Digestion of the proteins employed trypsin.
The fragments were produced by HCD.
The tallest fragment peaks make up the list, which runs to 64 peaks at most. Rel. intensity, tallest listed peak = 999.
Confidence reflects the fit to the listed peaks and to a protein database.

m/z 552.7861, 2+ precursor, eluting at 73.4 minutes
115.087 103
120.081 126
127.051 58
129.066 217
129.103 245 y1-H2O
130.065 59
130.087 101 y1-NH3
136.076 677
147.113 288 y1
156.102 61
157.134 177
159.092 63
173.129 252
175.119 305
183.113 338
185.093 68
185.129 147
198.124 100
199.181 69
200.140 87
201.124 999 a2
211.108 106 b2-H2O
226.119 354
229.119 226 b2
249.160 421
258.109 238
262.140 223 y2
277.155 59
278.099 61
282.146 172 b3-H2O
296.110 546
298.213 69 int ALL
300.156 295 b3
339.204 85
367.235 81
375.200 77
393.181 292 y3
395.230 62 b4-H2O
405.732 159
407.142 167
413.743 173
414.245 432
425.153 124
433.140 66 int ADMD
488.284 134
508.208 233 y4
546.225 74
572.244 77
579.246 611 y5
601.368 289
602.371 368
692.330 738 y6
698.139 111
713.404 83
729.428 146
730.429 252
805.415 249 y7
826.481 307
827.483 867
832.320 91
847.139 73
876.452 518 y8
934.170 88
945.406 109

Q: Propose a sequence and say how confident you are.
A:
- EVALLADMDK (99%)
Probably co-isolated: YLPQLLAER, 2+, precursor 551.82. Ions: y1 175.12, b2 277.16, y3 375.20, y4 488.28, y5 601.37, y6 729.43, y7 826.48